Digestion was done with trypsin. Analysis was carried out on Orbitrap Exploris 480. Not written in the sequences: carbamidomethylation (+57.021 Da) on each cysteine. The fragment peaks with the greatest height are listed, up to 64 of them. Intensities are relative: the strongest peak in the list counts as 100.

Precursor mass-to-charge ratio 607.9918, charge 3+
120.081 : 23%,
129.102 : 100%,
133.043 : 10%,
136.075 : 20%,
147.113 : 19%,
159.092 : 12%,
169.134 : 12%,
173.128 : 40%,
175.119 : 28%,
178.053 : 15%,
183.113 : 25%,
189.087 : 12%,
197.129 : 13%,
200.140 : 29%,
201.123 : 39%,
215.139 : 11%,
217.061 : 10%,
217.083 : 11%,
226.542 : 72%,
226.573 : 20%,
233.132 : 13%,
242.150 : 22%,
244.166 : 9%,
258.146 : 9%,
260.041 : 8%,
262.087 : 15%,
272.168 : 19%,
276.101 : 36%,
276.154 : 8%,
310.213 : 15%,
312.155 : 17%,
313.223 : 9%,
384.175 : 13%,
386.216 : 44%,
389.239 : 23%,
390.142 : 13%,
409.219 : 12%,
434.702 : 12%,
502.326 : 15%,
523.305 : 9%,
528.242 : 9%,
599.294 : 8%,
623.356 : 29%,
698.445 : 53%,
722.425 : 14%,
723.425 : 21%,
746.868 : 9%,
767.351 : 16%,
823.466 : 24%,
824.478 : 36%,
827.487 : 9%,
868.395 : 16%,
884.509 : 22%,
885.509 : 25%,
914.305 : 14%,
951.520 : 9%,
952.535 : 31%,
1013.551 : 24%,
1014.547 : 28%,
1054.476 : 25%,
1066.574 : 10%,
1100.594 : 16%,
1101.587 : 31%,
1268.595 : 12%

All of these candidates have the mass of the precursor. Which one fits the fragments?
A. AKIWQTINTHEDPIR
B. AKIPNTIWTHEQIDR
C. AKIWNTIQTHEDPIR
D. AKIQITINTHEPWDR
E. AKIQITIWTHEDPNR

AKIQITIWTHEDPNR, listed as E.

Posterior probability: 99%
Peak annotations: imm. W at 159.092; y_1 at 175.119; b_2-NH3 at 183.113; b_2 at 200.140; b_3 at 313.223; y_6++ at 384.175; y_3 at 386.216; y_7++ at 434.702; y_12-NH3++ at 746.868; y_6 at 767.351; y_7 at 868.395; y_8 at 1054.476; y_10 at 1268.595